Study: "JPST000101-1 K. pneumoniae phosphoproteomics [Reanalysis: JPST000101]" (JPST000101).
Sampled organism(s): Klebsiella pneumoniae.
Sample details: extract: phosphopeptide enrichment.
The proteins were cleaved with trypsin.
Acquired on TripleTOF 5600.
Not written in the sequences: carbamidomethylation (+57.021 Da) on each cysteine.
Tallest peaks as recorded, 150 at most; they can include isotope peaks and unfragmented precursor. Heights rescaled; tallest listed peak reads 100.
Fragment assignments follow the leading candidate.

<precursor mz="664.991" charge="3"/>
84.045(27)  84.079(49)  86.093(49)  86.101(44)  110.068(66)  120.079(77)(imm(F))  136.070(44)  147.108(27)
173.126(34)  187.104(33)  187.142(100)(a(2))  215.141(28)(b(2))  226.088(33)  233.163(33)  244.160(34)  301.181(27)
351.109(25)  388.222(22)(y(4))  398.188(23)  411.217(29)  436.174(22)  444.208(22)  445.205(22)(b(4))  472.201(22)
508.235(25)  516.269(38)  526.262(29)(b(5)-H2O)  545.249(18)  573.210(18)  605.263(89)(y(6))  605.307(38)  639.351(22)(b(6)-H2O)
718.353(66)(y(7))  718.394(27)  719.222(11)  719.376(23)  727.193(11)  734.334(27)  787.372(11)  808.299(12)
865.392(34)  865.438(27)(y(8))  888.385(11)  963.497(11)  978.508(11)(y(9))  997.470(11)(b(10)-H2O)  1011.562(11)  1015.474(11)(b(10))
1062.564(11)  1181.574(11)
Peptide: TLDDVIDGADIFLGCSGPK (strong)
Modified residues: only the fixed ones
Molecular formula: C86H137N21O31S
Explained intensity: 34%
Backbone bonds with an ion: 7 of 18
Observed mass: 1991.951 Da
Order not fixed by the main ion series: T1-L2, V5-D10, G14-C15, S16-K19